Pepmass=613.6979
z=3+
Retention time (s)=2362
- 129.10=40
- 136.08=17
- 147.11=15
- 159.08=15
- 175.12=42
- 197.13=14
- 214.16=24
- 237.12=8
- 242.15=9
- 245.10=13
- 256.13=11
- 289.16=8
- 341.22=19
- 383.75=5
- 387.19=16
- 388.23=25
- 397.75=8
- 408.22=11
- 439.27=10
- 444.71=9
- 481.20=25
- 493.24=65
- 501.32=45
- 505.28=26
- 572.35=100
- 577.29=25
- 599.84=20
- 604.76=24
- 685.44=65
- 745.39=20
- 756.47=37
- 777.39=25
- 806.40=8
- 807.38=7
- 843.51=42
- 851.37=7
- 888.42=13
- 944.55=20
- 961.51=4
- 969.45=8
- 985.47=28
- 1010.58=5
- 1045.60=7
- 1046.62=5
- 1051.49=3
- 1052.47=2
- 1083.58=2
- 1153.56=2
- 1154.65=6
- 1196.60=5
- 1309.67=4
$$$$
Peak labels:
internal-SA 159.08
y1 175.12
y2 289.16
y3 388.23
b7(2+) 397.75
b8-H2O(2+) 439.27
y4 501.32
y5 572.35
y6 685.44
y7 756.47
y8 843.51
y9 944.55
y10 1045.60
b11 1154.65
Candidate peptides: {"VLRKEPATTSALALVNR": 0.99}
Elemental formula: C80H143N25O24
Calculated monoisotopic mass: 1838.0738 Da
Error: -1.0 ppm
Protein match: Aurora kinase B (Aurkb, O70126)
Species: Mus musculus
Precursor neutral mass: 1838.072 Da
Residues whose order the peaks leave open: V1-A7

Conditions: Derived from Mus musculus. Proteins were cut into peptides with trypsin. Mass spectrometer: Q Exactive HF-X. Fragmentation method: HCD.